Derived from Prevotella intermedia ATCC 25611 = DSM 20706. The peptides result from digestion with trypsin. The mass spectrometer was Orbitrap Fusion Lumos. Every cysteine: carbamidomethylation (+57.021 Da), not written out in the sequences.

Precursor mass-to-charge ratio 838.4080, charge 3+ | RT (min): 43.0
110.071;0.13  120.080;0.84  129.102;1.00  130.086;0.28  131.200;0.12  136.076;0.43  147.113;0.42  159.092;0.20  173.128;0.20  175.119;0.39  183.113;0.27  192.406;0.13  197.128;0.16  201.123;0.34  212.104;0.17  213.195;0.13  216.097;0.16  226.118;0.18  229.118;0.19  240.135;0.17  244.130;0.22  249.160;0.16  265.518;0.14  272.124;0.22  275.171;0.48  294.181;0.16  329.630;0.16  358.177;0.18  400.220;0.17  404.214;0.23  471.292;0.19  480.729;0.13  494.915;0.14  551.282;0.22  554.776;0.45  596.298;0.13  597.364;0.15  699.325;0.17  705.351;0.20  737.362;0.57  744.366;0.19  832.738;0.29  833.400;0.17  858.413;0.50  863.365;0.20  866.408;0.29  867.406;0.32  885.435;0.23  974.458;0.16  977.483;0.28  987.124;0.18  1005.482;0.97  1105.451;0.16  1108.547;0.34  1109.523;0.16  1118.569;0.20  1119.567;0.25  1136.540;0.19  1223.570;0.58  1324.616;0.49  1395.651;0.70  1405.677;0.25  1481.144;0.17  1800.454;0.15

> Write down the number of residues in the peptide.
23 amino acid residues.

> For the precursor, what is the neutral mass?
With 1.00728 as the proton mass, (m/z − 1.00728) × 3 = 2512.202 Da.

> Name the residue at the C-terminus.
The residue is lysine (K).

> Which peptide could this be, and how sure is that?
  KDGVVNMGGFIATN(deam)NKEWFEGAK [high, 95%]

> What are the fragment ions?
120.080 imm. F
129.102 y1-H2O
130.086 y1-NH3
147.113 y1
159.092 imm. W
201.123 y2-NH3
226.118 b2-H2O
244.130 b2
272.124 internal DGV
275.171 y3
400.220 b4
404.214 y4
551.282 y5
554.776 y9++
596.298 b6-NH3
737.362 y6
744.366 b7
832.738 precursor-NH3+++
858.413 b9
866.408 y7
885.435 y16++
977.483 a10
1005.482 b10
1108.547 y9
1118.569 b11
1119.567 b11 13C
1223.570 y10
1324.616 y11
1395.651 y12
1405.677 b14

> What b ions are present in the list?
b2, b4, b7, b9, b10, b11 and b14.

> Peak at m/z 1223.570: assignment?
The ion y10 gives the peak at m/z 1223.570; it corresponds to the last 10 residues (NNKEWFEGAK), charge 1+.